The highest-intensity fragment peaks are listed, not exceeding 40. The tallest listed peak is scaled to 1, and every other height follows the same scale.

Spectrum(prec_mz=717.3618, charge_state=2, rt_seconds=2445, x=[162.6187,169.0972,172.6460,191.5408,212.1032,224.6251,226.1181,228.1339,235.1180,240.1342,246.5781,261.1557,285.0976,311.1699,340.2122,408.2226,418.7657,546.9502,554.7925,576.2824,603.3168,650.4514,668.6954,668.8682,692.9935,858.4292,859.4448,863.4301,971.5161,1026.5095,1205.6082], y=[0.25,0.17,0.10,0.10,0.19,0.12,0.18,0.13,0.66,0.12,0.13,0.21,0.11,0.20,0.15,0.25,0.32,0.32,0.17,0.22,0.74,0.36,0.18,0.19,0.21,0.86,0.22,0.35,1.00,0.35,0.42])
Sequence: NNPHITSVYFNK
Match probability: 99%
Competing matches: nothing close
Calculated mass: 1432.7099 Da
Precursor mass error: -0.6 ppm
Intensity explained: 60%
From protein: Sidoreflexin (LOC113112925, A0A6P6QMS0)
Residues: 309-320
Cleavage: one end was not made by the enzyme
Stretches of unproven order: T6-V8, N11-K12
Peaks accounted for: y8 = 971.52, y7 = 858.43, y10^2 = 603.32, int(PH) = 235.12, y10 = 1205.61, b9 = 1026.51, b8 = 863.43, y3 = 408.22, b5 = 576.28, y2 = 261.16, int(NP) = 212.10, y9^2 = 554.79

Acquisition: Taxonomy: Carassius carassius. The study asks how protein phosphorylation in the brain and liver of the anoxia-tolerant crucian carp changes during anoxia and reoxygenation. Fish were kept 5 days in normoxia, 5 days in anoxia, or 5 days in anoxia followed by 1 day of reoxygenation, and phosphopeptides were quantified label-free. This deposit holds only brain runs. Experimental condition: material: brain; extract: phosphopeptides (TiO2 enrichment). Digestion protease: trypsin. Mass spectrometer: Q Exactive.